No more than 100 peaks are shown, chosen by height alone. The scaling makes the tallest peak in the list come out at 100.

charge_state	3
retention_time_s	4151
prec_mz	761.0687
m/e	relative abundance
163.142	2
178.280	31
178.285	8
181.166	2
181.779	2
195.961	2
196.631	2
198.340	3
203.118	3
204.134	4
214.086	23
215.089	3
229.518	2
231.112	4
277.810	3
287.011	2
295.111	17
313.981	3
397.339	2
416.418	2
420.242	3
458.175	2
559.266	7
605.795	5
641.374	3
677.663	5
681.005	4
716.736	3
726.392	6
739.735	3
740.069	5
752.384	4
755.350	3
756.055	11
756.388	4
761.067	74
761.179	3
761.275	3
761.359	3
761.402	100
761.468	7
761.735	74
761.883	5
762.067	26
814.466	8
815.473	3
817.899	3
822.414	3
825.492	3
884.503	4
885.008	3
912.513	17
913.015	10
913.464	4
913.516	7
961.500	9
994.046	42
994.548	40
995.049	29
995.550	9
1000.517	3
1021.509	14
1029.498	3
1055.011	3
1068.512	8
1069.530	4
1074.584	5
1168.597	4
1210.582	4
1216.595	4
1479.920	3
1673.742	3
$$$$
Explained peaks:
204.134: y2 +GK
814.466: y8
912.513: y18++
994.046: y19++ +Y
295.111: b2 +FM(ox)
458.175: b3 +Y
231.112: b2-CH4SO
739.735: parent-CH4SO+++
761.067: parent+++
740.069: parent-CH4SO+++ isotope
815.473: y8 isotope
913.015: y18++ isotope
913.516: y18++ 2nd isotope
994.548: y19++ isotope
995.049: y19++ 2nd isotope
995.550: y19++ 3rd isotope
Leading candidate: FM(ox)YGGAQDLLQVKPDLTALGK
Certainty: 60%
Runners-up: other, probability 40%
Observed mass: 2280.184 Da

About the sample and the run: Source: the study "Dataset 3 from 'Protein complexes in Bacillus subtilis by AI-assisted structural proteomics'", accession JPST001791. This sample is of Bacillus subtilis subsp. subtilis str. 168 origin. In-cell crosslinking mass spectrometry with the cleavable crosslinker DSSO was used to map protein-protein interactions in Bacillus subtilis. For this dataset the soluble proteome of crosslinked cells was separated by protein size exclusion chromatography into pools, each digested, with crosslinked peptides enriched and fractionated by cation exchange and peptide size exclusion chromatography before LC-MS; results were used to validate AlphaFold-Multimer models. Conditions of this sample: strain: 168; material: cells, soluble proteome; treatment: in-cell crosslinking with DSSO; extract: crosslinked peptides enriched by cation exchange and size exclusion chromatography. The peptides result from digestion with trypsin. Spectra were acquired on Orbitrap Fusion Lumos.